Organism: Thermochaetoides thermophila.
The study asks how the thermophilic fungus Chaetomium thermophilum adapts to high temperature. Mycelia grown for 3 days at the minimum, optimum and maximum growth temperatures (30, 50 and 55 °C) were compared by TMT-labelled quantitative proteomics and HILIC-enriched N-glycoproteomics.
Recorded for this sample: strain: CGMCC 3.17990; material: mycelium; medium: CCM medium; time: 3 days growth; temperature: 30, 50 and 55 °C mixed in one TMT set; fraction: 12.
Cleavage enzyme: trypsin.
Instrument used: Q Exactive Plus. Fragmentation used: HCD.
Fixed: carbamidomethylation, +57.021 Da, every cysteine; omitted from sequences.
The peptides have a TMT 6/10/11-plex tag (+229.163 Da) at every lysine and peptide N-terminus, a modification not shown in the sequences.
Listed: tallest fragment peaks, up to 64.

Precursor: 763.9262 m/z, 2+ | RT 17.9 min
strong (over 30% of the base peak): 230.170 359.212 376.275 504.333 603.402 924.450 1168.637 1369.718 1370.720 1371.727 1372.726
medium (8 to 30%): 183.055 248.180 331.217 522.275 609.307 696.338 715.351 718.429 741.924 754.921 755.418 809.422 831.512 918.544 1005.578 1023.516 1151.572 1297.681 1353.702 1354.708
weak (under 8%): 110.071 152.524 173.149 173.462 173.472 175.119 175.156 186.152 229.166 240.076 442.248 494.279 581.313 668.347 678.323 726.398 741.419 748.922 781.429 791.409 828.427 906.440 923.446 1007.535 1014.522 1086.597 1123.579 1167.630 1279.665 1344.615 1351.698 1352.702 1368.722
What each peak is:
m/z 376.275: y1+ +K
m/z 504.333: y2+ +Q
m/z 603.402: y3+ +V
m/z 718.429: y4+ +D
m/z 831.512: y5+ +L
m/z 918.544: y6+ +S
m/z 1005.578: y7+ +S
m/z 1168.637: y8+ +Y
m/z 359.212: b1+ +E
m/z 522.275: b2+ +Y
m/z 609.307: b3+ +S
m/z 696.338: b4+ +S
m/z 809.422: b5+ +L
m/z 924.450: b6+ +D
m/z 1023.516: b7+ +V
m/z 1151.572: b8+ +Q
m/z 678.323: b4-H2O+
m/z 791.409: b5-H2O+
m/z 906.440: b6-H2O+
m/z 331.217: a1+
m/z 494.279: a2+
m/z 581.313: a3+
m/z 668.347: a4+
m/z 781.429: a5+
m/z 1123.579: a8+
m/z 754.921: precursor-H2O++
m/z 755.418: precursor-NH3++
m/z 230.170: intact tag
Candidate sequences:
* EYSSLDVQK, near certain, 99%
Elemental formula: C62[13C]8H113N13[15N]2O22
Precursor error: -1.0 ppm
Matched intensity: 59%
From protein: NAD(P)-binding domain-containing protein (CTHT_0031900, G0S4W4)
Position in protein: 216-224
Species: Chaetomium thermophilum
Residues whose order the peaks leave open: none